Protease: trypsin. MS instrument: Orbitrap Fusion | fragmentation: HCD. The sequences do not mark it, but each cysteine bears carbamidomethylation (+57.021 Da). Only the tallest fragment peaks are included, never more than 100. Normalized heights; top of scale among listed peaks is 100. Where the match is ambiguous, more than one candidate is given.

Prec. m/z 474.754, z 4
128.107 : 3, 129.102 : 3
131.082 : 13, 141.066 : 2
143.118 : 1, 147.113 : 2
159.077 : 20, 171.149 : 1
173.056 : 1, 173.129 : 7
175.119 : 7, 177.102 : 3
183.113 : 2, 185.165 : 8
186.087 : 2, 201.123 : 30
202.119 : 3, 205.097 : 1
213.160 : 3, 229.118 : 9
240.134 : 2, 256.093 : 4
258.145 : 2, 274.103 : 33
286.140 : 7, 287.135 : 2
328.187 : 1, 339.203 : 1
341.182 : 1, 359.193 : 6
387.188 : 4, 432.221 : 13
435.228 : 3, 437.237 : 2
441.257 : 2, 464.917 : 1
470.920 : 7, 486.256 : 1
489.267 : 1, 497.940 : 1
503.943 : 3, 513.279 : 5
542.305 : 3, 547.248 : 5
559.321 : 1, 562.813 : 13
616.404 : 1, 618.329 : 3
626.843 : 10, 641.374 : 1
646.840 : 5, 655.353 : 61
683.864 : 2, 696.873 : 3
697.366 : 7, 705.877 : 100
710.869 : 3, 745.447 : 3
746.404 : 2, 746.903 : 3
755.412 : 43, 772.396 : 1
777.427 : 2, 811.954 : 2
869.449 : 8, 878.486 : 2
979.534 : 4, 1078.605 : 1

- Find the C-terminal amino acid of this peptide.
  Arginine (R)

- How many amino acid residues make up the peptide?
  Residue count: 17.

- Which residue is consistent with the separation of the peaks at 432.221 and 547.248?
  The peaks are 115.027 apart, matching aspartate (D) with residue mass 115.027.

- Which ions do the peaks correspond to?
  175.119 = y1 +R | 432.221 = y3 +QE | 547.248 = y4 +D | 869.449 = y7 +PPK | 435.228 = y7²⁺ | 513.279 = y8²⁺ +R | 626.843 = y10²⁺ +QV | 655.353 = y11²⁺ +G | 437.237 = y11³⁺ | 705.877 = y12²⁺ +T | 470.920 = y12³⁺ | 755.412 = y13²⁺ +V | 503.943 = y13³⁺ | 811.954 = y14²⁺ +I | 159.077 = b2 +TG | 274.103 = b3 +D | 387.188 = b4 +I | 486.256 = b5 +V | 562.813 = b11²⁺ | 287.135 = y2-NH3 | 618.329 = y10-NH3²⁺ | 646.840 = y11-NH3²⁺ | 696.873 = y12-H2O²⁺ | 697.366 = y12-NH3²⁺ | 746.404 = y13-H2O²⁺ | 746.903 = y13-NH3²⁺ | 141.066 = b2-H2O | 256.093 = b3-H2O | 131.082 = a2 | 359.193 = a4 | 173.056 = int GD | 173.129 = int VT-CO | 183.113 = int VT-H2O | 185.165 = int IV-CO | 186.087 = int GQ | 201.123 = int VT | 213.160 = int IV | 229.118 = int DI | 240.134 = int VTG-H2O | 258.145 = int VTG | 286.140 = int GDI | 328.187 = int DIV | 341.182 = int PKD | 441.257 = int GQVR

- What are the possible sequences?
    TGDIVTGQVRPPKDQER	99%

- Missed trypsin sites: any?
  1 found, after K13.